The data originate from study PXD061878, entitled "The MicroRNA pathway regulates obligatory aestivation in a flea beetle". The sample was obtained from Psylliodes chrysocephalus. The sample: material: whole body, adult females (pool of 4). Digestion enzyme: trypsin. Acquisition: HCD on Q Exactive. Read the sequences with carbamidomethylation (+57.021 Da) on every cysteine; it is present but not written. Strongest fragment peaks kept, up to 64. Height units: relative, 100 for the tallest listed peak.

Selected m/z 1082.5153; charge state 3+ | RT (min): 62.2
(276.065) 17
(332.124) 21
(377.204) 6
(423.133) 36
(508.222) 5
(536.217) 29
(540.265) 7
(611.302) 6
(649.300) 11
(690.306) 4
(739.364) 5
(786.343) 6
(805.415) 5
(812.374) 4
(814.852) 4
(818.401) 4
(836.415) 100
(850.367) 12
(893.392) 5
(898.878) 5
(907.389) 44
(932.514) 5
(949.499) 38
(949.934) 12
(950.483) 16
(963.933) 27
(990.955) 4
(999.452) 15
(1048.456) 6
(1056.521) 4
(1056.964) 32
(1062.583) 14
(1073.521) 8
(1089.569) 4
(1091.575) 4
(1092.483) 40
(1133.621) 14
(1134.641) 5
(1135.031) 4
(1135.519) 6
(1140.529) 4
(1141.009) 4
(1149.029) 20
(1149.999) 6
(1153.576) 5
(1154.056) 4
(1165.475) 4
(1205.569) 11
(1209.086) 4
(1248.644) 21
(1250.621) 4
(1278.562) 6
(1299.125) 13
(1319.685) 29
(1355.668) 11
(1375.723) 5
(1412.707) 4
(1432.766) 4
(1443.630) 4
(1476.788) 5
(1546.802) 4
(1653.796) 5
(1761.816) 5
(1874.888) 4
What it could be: {"DCFIIYQGHHGDQGANIADAILPGAAYTEK": 0.99}
Mods: only the fixed ones
Error: -0.2 ppm
Backbone bonds with an ion: 20 of 29
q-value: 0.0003
Protein's organism: Psylliodes chrysocephalus
Observed mass: 3244.524 Da
Order not shown by the fragments: D1-C2, Q7-H9, H10-Q13, G24-A25, T28-K30
What each peak is:
* 836.415 = y8
* 907.389 = b16++
* 1092.483 = b20++
* 949.499 = y9
* 423.133 = b3
* 1056.964 = b19++
* 1319.685 = y13
* 536.217 = b4
* 963.933 = b17++
* 1248.644 = y12
* 1149.029 = b21++
* 276.065 = b2
* 950.483 = y19-H2O++
* 999.452 = b18++
* 1133.621 = y11
* 1062.583 = y10
* 1299.125 = y25++
* 850.367 = b15++
* 1355.668 = y26++
* 649.300 = b5
* 1205.569 = b22++
* 540.265 = y4
* 1048.456 = b19-NH3++
* 611.302 = y5
* 377.204 = y3
* 786.343 = b13++
* 739.364 = y7
* 508.222 = a4
* 898.878 = b16-NH3++
* 818.401 = y8-H2O
* 1209.086 = y24-NH3++
* 1432.766 = y14
* 814.852 = b14++
* 1546.802 = y15
* 812.374 = b6
* 1056.521 = y21++